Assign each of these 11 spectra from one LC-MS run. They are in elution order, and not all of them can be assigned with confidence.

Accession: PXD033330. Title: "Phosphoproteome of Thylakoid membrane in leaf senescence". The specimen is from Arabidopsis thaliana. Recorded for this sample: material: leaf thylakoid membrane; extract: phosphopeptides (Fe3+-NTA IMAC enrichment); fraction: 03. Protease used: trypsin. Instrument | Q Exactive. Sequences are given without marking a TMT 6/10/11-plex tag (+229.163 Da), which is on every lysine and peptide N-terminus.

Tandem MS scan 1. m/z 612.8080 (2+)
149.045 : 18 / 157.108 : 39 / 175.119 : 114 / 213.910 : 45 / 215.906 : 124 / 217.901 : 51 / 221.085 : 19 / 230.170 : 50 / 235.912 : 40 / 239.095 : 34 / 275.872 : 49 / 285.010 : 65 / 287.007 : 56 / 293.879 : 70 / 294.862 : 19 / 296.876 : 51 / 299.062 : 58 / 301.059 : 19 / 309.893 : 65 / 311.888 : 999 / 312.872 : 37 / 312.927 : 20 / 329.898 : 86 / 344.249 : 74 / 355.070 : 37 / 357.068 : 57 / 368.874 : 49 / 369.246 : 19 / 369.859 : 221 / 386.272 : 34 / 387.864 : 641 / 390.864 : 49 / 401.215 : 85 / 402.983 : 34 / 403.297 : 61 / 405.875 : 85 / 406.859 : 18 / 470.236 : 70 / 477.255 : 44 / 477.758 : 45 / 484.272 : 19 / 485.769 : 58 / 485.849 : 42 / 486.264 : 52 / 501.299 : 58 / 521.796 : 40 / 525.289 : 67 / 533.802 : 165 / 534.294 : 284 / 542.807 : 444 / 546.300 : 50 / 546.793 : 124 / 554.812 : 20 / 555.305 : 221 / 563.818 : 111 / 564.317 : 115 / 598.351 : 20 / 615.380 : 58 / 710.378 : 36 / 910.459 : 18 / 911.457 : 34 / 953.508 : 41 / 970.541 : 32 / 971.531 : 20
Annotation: 175.12 (y1) | 401.22 (y3) | 386.27 (b1) | 501.30 (b2) | 157.11 (y1-H2O) | 470.24 (y4-H3PO4) | 484.27 (b2-NH3) | 563.82 (p-H3PO4++) | 230.17 (whole tag) | 564.32 (p-H3PO4++ 13C)
Assignment: RDRS[+79.9663]PER
Assignment confidence: high
Molecular formula: C43[13C]4H83N17[15N]O18P
Intensity explained: 12%
Order not shown by the fragments: R3-S4, P5-E6

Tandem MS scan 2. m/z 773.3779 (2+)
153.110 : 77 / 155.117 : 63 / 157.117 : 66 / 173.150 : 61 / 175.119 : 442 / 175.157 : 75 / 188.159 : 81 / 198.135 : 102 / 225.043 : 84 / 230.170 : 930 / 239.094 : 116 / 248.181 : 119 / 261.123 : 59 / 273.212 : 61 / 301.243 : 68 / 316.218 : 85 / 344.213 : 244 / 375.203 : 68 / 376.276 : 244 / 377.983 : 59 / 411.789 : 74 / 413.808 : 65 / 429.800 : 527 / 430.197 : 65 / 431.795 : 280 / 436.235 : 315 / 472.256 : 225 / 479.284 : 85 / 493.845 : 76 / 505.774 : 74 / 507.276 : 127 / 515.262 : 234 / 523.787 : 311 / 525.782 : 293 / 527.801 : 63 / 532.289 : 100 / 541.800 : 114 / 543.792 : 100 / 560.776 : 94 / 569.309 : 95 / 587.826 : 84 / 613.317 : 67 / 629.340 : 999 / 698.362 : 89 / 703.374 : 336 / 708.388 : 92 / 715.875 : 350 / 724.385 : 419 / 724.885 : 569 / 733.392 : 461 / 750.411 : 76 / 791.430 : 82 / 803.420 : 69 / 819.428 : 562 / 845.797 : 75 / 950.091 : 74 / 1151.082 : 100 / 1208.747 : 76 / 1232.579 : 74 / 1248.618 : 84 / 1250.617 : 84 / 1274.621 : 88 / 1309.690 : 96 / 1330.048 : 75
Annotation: 175.12 (y1) | 532.29 (y4) | 629.34 (y5) | 344.21 (b1) | 507.28 (b2) | 750.41 (b4) | 515.26 (y4-NH3) | 698.36 (y6-H3PO4) | 819.43 (b5-H3PO4) | 316.22 (a1) | 479.28 (a2) | 724.39 (p-H3PO4++) | 230.17 (whole tag) | 724.89 (p-H3PO4++ 13C)
Assignment: NYSRS[+79.9663]PPPYR
Assignment confidence: very high
Molecular formula: C63[13C]4H102N18[15N]O21P
Intensity explained: 43%
Order not shown by the fragments: S3-R4, P7-Y9

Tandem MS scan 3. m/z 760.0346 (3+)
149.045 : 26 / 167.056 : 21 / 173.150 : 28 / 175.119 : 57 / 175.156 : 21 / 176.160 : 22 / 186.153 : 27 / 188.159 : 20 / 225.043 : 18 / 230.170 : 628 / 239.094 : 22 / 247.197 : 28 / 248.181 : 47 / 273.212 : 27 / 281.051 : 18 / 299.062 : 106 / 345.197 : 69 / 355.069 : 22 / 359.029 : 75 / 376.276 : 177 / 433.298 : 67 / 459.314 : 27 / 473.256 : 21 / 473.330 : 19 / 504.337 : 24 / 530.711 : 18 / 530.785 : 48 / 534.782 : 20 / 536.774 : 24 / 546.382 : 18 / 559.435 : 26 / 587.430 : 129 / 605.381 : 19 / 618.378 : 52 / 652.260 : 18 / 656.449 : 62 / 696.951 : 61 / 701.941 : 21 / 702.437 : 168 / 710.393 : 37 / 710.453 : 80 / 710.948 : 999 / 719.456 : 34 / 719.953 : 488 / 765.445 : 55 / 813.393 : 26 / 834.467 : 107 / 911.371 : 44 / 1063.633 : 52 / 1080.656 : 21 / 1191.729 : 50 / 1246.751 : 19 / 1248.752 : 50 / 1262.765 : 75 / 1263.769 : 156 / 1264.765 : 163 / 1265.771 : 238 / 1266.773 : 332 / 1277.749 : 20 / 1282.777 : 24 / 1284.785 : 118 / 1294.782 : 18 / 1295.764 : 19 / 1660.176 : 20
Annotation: 376.28 (y1) | 504.34 (y2) | 605.38 (y3) | 702.44 (y4) | 911.37 (b7) | 652.26 (b4-H2O) | 813.39 (b7-H3PO4) | 230.17 (whole tag)
Assignment: SGES[+79.9663]PSGLM[+15.9949]NQYPTQK
Assignment confidence: moderate

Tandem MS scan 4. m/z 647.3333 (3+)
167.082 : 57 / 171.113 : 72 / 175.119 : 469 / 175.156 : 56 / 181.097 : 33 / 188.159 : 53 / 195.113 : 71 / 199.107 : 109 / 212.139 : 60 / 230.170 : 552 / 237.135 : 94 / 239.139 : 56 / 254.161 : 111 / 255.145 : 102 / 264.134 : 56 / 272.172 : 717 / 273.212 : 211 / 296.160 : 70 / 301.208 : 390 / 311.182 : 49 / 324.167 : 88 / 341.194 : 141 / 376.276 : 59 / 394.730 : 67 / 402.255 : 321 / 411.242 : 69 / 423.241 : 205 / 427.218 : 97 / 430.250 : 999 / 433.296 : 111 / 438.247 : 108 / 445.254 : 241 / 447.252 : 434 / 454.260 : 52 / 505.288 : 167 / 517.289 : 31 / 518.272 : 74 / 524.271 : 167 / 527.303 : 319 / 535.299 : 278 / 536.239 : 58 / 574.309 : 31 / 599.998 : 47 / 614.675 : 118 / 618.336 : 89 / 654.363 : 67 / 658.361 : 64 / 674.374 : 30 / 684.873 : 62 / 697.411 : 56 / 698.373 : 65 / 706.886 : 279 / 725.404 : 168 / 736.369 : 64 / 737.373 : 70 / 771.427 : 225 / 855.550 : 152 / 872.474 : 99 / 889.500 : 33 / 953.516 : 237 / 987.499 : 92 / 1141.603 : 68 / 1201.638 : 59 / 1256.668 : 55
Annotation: 175.12 (y1) | 272.17 (y2) | 301.21 (b1) | 430.25 (b2) | 527.30 (b3) | 725.40 (b5) | 953.52 (b7) | 654.36 (b10++) | 254.16 (y2-H2O) | 255.15 (y2-NH3) | 341.19 (y3-H3PO4) | 438.25 (y4-H3PO4) | 535.30 (y5-H3PO4) | 394.73 (y7-H3PO4++) | 889.50 (y8-H3PO4) | 445.25 (y8-H3PO4++) | 658.36 (y12-H3PO4++) | 706.89 (y13-H3PO4++) | 273.21 (a1) | 402.26 (a2) | 697.41 (a5) | 614.68 (p-H3PO4+++) | 171.11 (internal PT-CO) | 181.10 (internal PT-H2O) | 195.11 (internal PP) | 199.11 (internal PT) | 296.16 (internal PPT) | 427.22 (internal PTLD) | 524.27 (internal PPTLD) | 230.17 (whole tag)
Assignment: AEPPTLDTPRPPS[+79.9663]PR
Assignment confidence: very high
Molecular formula: C79[13C]4H136N22[15N]O28P
Intensity explained: 69%
Order not shown by the fragments: P4-T5, L6-D7, T8-R10, P11-S13

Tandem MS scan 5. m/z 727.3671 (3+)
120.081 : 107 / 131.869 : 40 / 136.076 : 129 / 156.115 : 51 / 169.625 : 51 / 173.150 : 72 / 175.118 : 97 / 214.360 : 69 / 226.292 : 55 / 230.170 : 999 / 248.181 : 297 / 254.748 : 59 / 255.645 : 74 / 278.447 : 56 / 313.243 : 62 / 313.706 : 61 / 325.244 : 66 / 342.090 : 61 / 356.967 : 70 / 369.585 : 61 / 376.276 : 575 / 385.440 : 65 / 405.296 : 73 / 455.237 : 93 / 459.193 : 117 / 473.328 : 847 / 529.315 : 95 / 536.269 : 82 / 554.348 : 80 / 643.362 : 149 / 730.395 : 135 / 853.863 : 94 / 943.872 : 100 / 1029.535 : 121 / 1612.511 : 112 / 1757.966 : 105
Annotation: 376.28 (y1) | 473.33 (y2) | 529.32 (b3) | 643.36 (b4) | 730.40 (b5) | 1029.54 (b8) | 230.17 (whole tag)
Assignment: DALNSAIDEEM[+15.9949]SADPK
Assignment confidence: high
Molecular formula: C85[13C]8H152N20[15N]2O35S
Intensity explained: 54%
Order not shown by the fragments: D1-L3, A6-D8, E9-D14

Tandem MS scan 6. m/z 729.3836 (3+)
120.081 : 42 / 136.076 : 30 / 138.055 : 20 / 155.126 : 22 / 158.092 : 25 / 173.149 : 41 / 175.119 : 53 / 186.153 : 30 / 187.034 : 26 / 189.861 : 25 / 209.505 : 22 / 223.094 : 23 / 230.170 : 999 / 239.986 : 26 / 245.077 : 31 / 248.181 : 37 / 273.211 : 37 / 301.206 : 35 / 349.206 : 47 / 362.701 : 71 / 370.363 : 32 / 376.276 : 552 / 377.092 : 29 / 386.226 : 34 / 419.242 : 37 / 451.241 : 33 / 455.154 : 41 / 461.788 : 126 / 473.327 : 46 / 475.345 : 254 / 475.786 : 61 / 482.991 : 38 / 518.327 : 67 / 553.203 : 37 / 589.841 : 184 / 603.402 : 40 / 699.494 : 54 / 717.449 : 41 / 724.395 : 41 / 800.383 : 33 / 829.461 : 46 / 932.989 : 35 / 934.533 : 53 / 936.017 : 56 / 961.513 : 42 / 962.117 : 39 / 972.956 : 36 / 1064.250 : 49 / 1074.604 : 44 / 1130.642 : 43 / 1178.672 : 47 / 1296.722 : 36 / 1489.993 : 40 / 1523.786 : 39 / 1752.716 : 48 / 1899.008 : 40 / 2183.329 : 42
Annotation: 376.28 (y1) | 475.35 (y2) | 603.40 (y3) | 717.45 (y4) | 961.51 (y6) | 1074.60 (y7) | 829.46 (y5-NH3) | 451.24 (b6-H3PO4++) | 349.21 (a1) | 230.17 (whole tag)
Assignment: M[+15.9949]S[+79.9663]RGELIIDENQVK
Assignment confidence: very high
Molecular formula: C84[13C]8H159N22[15N]2O32PS
Intensity explained: 50%
Order not shown by the fragments: M1-I7, D9-E10

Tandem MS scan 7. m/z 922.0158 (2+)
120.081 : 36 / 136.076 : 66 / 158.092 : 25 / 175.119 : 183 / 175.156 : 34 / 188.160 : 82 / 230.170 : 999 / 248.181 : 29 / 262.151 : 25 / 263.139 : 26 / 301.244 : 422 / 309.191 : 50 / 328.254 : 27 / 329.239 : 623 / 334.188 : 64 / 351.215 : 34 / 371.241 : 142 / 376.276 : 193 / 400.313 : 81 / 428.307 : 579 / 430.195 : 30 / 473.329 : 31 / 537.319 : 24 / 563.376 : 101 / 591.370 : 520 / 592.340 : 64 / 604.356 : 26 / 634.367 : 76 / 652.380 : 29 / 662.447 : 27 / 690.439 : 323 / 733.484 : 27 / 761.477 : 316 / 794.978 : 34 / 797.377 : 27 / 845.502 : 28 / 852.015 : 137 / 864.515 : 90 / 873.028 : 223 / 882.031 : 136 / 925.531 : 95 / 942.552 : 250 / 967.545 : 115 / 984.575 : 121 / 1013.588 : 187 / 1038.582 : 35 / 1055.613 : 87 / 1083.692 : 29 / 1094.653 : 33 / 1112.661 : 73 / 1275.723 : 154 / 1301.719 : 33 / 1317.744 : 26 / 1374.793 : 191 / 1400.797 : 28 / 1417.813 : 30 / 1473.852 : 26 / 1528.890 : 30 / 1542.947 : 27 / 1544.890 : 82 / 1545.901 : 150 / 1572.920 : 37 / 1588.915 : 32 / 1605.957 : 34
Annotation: 175.12 (y1) | 371.24 (y3) | 329.24 (b1) | 428.31 (b2) | 591.37 (b3) | 690.44 (b4) | 761.48 (b5) | 158.09 (y1-NH3) | 537.32 (y5-H3PO4) | 634.37 (y6-H3PO4) | 984.58 (y9-H3PO4) | 1055.61 (y10-H3PO4) | 1317.74 (y12-H3PO4) | 1094.65 (b8-NH3) | 301.24 (a1) | 400.31 (a2) | 563.38 (a3) | 662.45 (a4) | 733.48 (a5) | 873.03 (p-H3PO4++) | 263.14 (internal VY) | 351.22 (internal PPR) | 136.08 (imm. Y) | 230.17 (whole tag)
Assignment: VVYVAPPRPPS[+79.9663]PVR
Assignment confidence: very high
Molecular formula: C80[13C]4H137N21[15N]O22P
Intensity explained: 64%
Source protein: Vesicle-associated protein 1-2 (PVA12, Q9SHC8)
Order not shown by the fragments: P6-S11, P12-V13

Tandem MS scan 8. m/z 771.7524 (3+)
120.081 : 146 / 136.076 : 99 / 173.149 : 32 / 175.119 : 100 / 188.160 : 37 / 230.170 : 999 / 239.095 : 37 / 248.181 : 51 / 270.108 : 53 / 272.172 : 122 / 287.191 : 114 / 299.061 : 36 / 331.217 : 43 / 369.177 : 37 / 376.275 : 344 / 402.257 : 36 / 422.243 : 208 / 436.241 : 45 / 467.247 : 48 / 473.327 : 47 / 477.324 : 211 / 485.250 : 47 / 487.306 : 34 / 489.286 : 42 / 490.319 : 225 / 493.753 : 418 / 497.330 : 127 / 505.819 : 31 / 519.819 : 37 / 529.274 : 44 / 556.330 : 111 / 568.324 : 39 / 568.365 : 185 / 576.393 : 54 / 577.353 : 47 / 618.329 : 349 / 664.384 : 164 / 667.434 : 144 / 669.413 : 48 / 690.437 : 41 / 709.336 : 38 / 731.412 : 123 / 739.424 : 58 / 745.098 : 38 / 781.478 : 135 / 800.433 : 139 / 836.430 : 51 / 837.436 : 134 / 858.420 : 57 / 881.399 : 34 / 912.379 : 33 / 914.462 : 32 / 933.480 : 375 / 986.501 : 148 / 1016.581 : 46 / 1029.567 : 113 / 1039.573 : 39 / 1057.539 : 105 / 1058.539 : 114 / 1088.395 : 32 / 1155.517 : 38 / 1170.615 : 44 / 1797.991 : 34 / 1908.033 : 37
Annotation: 376.28 (y1) | 490.32 (y2) | 690.44 (y4) | 287.19 (b1) | 497.33 (b3) | 568.37 (b4) | 667.43 (b5) | 781.48 (b6) | 519.82 (b8++) | 120.08 (imm. F) | 230.17 (whole tag)
Assignment: GPLAVNTRPSS[+79.9663]SFSINK
Assignment confidence: low
Other possibilities: GPLAVNTRPSSS[+79.9663]FSINK - very low; GPLAVNTRPS[+79.9663]SSFSINK - very low
These differ only in where the modification sits.

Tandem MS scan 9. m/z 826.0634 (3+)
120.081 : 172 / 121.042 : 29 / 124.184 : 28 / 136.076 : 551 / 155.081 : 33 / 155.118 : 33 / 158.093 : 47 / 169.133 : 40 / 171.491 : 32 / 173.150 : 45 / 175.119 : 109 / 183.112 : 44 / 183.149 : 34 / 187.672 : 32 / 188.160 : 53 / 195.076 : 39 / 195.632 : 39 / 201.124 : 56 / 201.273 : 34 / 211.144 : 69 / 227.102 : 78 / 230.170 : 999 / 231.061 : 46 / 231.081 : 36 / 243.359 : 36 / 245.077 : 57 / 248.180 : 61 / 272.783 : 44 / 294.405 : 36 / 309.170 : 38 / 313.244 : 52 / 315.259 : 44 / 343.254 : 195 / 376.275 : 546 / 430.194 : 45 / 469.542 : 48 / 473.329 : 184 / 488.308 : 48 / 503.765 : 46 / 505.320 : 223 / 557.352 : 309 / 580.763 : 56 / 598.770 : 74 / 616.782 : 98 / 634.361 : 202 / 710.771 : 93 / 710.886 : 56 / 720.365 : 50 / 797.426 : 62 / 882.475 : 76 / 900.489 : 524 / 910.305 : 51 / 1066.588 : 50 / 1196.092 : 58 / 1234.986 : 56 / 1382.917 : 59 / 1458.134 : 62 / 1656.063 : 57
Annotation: 376.28 (y1) | 505.32 (y2) | 634.36 (y3) | 797.43 (y4) | 343.25 (b1) | 557.35 (b3) | 900.49 (b6) | 309.17 (y3-NH3++) | 882.48 (b6-H2O) | 315.26 (a1) | 231.06 (internal DD) | 245.08 (internal DE) | 136.08 (imm. Y) | 230.17 (whole tag)
Assignment: IVDLDDYAADDDEYEEK
Assignment confidence: high
Molecular formula: C102[13C]8H164N20[15N]2O42
Intensity explained: 61%
Order not shown by the fragments: V2-D3, L4-D6, Y7-E13

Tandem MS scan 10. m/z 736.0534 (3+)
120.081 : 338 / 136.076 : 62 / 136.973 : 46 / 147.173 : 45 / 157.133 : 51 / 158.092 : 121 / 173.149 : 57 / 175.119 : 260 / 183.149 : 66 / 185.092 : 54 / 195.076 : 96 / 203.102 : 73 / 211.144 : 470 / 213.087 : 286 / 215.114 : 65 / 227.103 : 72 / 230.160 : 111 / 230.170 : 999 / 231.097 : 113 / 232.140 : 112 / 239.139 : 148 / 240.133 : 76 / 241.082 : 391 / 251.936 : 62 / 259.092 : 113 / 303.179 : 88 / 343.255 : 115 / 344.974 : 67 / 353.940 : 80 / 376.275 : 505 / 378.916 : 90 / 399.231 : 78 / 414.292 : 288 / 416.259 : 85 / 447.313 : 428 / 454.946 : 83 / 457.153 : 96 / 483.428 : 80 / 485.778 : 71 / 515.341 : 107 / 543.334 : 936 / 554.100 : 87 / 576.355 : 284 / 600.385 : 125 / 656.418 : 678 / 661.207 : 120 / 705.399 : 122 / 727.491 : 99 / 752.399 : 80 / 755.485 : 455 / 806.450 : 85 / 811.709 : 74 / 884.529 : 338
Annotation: 376.28 (y1) | 447.31 (y2) | 576.36 (y3) | 705.40 (y4) | 806.45 (y5) | 343.26 (b1) | 414.29 (b2) | 543.33 (b3) | 656.42 (b4) | 755.49 (b5) | 884.53 (b6) | 515.34 (a3) | 727.49 (a5) | 203.10 (internal ET-CO) | 213.09 (internal ET-H2O) | 231.10 (internal ET) | 241.08 (internal EE-H2O) | 259.09 (internal EE) | 230.17 (whole tag)
Assignment: LAELVEEEEETEEAK
Assignment confidence: very high
Molecular formula: C89[13C]8H158N18[15N]2O37
Intensity explained: 64%
Order not shown by the fragments: none

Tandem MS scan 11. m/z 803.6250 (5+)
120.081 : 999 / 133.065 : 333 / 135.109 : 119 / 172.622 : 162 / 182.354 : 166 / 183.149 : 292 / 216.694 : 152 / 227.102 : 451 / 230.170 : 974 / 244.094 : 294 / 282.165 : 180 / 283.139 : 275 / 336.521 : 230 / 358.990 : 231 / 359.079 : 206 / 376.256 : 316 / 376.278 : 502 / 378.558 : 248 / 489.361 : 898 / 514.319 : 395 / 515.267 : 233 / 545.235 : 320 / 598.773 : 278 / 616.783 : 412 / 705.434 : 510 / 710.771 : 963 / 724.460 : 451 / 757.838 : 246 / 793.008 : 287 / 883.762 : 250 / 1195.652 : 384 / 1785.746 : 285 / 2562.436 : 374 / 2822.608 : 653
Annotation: 376.28 (y1) | 489.36 (y2) | 705.43 (y4) | 514.32 (b4) | 724.46 (b6) | 1195.65 (b11) | 244.09 (internal GEG) | 283.14 (internal PGGA) | 545.24 (internal PGGAFD) | 120.08 (imm. F) | 230.17 (whole tag)
Assignment: IGGGPLGEGLDPLYPGGAFDPLNLAEDPEAFSELK
Assignment confidence: low